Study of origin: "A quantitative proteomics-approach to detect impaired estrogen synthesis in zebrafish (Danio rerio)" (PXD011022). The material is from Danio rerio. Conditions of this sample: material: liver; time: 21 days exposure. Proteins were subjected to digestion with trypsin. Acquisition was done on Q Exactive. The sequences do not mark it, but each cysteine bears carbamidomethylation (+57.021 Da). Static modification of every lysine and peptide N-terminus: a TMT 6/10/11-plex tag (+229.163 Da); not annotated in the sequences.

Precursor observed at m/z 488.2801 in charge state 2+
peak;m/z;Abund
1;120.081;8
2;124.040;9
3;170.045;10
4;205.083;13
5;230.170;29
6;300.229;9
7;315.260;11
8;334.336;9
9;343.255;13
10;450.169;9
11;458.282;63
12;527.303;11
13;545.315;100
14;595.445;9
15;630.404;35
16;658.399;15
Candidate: IDSLLDA (98%)
Formula: C40[13C]4H75N8[15N]O15 | Mass error: -3.1 ppm | Cleavages seen: 5 of 6 | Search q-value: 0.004 | Cleavage: one end was not made by the enzyme | Residues whose order the peaks leave open: D6-A7
Annotation: y2 205.083; b1 343.255; b2 458.282; b3 545.315; b4 658.399; b3-H2O 527.303; a1 315.260; a4 630.404; cleaved tag 230.170